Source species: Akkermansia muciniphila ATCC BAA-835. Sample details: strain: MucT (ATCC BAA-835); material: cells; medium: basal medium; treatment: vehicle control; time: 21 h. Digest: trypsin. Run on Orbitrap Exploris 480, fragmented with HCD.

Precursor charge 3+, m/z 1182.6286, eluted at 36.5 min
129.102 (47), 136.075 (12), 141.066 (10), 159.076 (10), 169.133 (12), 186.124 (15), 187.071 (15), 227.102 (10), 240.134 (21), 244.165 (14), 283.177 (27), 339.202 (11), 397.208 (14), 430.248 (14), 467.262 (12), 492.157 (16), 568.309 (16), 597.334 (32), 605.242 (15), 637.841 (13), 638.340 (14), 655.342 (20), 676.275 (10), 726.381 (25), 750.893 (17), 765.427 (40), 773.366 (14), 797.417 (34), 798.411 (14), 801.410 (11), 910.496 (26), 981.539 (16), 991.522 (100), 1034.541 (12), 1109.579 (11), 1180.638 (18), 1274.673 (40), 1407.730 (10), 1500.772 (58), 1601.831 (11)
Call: ALAEAQAAALAQAAGVAPAAVQTPEPSVPEPAPAGGAPK
Confidence: fairly high
Runners-up: n/a
Molecular formula: C156H253N43O51
Error: +3.2 ppm
Explained intensity: 74%
Bonds covered: 14 of 38
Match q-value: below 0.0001
Protein: Uncharacterized protein (Amuc_0126, B2ULS6)
Peak annotations:
  129.102 y1-H2O
  227.102 int(PE)
  240.134 int(APA)
  244.165 y2
  339.202 int(VAPA)
  467.262 int(PAAVQ)
  568.309 int(PAAVQT)
  597.334 y7
  637.841 y14²⁺
  638.340 y14²⁺ iso1
  655.342 b7
  726.381 b8
  750.893 y16²⁺
  765.427 y9
  797.417 b9
  801.410 y17²⁺
  910.496 b10
  981.539 b11
  991.522 y11
  1034.541 y22²⁺
  1180.638 b13
  1274.673 y14
  1500.772 y16
  1601.831 y17